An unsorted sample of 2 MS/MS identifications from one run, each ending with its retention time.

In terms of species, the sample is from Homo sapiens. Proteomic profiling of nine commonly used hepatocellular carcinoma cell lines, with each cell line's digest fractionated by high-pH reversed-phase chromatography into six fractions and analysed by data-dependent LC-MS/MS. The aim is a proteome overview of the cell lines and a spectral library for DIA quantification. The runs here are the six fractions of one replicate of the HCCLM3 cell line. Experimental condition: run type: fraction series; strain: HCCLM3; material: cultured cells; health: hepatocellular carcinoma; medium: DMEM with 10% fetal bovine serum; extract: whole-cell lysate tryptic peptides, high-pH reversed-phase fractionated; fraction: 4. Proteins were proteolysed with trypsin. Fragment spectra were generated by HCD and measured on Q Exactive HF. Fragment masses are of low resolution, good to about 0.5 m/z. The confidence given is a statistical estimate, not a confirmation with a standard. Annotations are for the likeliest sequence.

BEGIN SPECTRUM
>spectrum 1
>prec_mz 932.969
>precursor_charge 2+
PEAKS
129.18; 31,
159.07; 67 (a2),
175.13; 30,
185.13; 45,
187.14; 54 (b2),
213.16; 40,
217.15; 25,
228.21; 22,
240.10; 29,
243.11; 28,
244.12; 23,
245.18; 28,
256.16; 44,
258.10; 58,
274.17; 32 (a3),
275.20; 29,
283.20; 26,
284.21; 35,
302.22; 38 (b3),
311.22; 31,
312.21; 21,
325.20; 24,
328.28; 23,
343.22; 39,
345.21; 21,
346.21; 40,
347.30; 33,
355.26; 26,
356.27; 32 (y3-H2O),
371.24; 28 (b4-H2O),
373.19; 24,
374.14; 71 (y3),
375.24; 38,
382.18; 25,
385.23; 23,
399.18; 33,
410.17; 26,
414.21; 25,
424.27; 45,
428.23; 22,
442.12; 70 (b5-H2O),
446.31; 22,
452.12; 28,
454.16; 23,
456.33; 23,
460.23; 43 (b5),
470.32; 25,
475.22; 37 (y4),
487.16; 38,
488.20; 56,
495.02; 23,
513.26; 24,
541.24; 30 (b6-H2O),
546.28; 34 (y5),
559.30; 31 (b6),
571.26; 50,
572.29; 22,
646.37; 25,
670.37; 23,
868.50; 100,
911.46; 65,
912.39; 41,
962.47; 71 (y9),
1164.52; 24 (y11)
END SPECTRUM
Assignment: SVDSAVAATTPTSMATVQK
Conf.: high
Retention time: 40.6 min

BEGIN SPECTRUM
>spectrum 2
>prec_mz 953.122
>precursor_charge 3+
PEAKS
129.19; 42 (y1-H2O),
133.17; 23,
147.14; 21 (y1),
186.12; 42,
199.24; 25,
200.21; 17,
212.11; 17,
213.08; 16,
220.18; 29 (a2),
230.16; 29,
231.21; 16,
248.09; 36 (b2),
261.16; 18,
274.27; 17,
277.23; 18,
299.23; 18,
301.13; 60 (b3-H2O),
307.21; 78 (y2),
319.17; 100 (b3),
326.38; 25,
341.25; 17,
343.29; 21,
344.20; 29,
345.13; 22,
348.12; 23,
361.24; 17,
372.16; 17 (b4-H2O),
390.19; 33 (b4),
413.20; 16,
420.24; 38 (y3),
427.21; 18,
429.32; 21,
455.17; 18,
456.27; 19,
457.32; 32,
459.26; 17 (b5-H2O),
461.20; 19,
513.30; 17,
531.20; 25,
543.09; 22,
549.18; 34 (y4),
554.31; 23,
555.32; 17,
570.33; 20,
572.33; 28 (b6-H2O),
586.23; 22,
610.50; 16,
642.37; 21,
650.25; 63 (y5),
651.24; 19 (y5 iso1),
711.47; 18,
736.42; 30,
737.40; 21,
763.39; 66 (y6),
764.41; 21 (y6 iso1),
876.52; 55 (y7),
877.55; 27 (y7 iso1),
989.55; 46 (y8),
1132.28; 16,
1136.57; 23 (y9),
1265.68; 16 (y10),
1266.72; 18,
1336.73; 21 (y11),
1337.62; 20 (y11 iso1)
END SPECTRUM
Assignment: C[Carbamidomethyl]SAASIGKEESDTGQAEFLLLTELC[Carbamidomethyl]K
Conf.: high
Retention time: 72.2 min